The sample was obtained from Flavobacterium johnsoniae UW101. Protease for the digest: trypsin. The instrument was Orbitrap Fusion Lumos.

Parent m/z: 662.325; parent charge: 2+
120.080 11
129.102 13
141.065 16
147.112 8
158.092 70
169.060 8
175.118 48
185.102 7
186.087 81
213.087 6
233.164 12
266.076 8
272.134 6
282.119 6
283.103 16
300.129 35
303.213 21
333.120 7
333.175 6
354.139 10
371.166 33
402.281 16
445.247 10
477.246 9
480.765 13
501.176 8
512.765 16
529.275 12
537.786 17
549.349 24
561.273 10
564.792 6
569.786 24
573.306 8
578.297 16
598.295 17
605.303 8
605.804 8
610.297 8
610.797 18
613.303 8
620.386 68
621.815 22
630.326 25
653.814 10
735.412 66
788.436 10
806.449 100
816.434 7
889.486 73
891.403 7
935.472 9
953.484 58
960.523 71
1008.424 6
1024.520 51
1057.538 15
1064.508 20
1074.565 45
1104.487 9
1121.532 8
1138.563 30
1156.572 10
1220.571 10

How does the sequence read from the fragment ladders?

The 2+ precursor ion, m/z 662.325, has neutral mass 1322.635 Da.

For the y series, read from the C-terminus and start from water plus a proton (19.018):
y1 175.118: +156.100 = R
y2 303.213: +128.095 = K
y3 402.281: +99.068 = V
y4 549.349: +147.068 = F
y5 620.386: +71.037 = A
y6 735.412: +115.026 = D
y7 806.449: +71.037 = A
y8 953.484: +147.035 = M(+15.99)
y9 1024.520: +71.036 = A
y10 1138.563: +114.043 = N
Spacing between the final y ion and MH+: 185.08 = possibly A + N, or G + Q

Here is the b series, read from the N-terminus and starting from a proton (1.007):
b2 186.087: +185.080 = possibly A + N, or G + Q
b3 300.129: +114.042 = N
b4 371.166: +71.037 = A

These singly charged ions give only part of the sequence: <185.080>NAM(+15.99)ADAFVKR.

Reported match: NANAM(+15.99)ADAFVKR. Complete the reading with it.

185.080 = NA (calculated 185.080)
Calculated mass 1322.640 Da; observed 1322.635 Da.

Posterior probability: 0.99
Peak identities: {"806.449": "y7", "186.087": "b2", "889.486": "y8-CH4SO", "960.523": "y9-CH4SO", "158.092": "a2", "620.386": "y5", "735.412": "y6", "953.484": "y8", "1024.520": "y9", "175.118": "y1", "1074.565": "y10-CH4SO", "300.129": "b3", "371.166": "b4", "1138.563": "y10", "630.326": "p-CH4SO 2+", "569.786": "y10 2+", "549.349": "y4", "303.213": "y2", "537.786": "y10-CH4SO 2+", "402.281": "y3", "512.765": "y9 2+", "283.103": "b3-NH3", "480.765": "y9-CH4SO 2+", "120.080": "Imm-F", "445.247": "y8-CH4SO 2+", "354.139": "b4-NH3", "561.273": "y10-NH3 2+", "788.436": "y7-H2O", "653.814": "p-NH3 2+", "477.246": "y8 2+", "935.472": "y8-H2O", "169.060": "b2-NH3", "605.804": "y11 2+ iso1", "605.303": "y11 2+", "573.306": "y11-CH4SO 2+", "501.176": "b5-NH3", "1121.532": "y10-NH3", "333.120": "NAM(+15.99) internal", "282.119": "b3-H2O", "272.134": "a3"}